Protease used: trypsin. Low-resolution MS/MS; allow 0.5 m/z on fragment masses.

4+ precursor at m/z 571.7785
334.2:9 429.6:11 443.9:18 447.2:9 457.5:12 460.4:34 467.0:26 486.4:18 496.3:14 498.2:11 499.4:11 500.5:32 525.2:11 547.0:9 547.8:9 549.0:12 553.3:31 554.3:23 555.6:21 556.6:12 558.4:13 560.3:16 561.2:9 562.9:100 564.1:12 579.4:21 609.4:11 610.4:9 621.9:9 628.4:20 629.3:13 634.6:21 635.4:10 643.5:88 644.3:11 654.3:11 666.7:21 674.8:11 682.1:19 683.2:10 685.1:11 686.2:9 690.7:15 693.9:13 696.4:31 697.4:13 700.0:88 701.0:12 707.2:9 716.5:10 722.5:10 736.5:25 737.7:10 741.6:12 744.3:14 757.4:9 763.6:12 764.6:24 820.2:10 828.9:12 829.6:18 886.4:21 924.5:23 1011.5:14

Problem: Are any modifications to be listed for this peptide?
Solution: No, there is none to report.

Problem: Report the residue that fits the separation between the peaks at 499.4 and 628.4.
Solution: They sit 129.0 apart, and that matches glutamate (E) (residue mass 129.0).

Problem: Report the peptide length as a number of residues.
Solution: It contains 18 residues.

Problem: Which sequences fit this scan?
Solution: KQELEEEIQTHQWGRPEF - 99%

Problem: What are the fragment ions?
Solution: y11²⁺ 700.0, y10²⁺ 643.5, y7²⁺ 460.4, b8²⁺ 500.5, y13³⁺ 553.3, y12²⁺ 764.6, b7 886.4, y9²⁺ 579.4, b5 628.4, b7²⁺ 443.9, y13²⁺ 828.9, b4 499.4, b6 757.4